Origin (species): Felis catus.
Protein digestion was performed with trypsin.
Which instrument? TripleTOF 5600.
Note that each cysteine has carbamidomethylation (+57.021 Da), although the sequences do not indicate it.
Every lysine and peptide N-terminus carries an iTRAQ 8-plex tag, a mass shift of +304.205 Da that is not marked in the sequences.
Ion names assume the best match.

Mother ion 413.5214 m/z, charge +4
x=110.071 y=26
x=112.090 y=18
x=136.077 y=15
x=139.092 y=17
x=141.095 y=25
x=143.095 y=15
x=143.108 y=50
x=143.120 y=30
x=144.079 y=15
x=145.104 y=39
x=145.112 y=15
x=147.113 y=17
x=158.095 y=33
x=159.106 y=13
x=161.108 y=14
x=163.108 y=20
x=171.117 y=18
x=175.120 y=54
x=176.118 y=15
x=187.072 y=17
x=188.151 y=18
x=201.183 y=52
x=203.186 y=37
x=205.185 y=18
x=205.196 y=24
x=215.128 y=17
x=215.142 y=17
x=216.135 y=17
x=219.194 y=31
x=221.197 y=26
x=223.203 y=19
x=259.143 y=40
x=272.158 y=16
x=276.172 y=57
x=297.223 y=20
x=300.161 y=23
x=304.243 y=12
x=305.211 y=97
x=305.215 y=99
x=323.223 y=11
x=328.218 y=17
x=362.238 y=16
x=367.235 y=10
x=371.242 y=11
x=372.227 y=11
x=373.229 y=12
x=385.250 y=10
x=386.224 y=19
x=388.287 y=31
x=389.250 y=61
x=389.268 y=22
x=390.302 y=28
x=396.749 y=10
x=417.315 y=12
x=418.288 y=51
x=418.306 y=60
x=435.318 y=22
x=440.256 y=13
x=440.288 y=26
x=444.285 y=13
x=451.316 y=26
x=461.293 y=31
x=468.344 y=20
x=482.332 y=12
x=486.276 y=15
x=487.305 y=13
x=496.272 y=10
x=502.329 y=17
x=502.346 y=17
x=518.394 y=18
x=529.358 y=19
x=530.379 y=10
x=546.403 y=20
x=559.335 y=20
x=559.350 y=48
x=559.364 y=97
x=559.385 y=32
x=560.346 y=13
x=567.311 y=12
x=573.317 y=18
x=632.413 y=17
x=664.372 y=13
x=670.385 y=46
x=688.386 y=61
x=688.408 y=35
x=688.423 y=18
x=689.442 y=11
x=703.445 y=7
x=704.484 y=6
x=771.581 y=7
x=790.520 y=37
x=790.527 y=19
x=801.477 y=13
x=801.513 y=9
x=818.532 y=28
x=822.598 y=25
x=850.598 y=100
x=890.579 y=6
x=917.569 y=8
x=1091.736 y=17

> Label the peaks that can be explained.
175.120 y_1+; 389.250 y_3+; 502.329 y_4+; 559.350 y_5+; 688.408 y_6+; 801.477 y_7+; 850.598 b_2+; 158.095 y_1-NH3+; 259.143 y_2-NH3+; 371.242 y_3-H2O+; 372.227 y_3-NH3+; 670.385 y_6-H2O+; 390.302 a_1+; 822.598 a_2+; 305.211 cleaved tag

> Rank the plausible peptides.
IKLEGIITR
Confidence in the match: 0.99
Competing matches: none in contention

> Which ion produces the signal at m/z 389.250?
Ion y_3+ is the peak at m/z 389.250: the last 3 residues (ITR), charge 1+.

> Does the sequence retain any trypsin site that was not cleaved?
Missed sites: 1, after K2.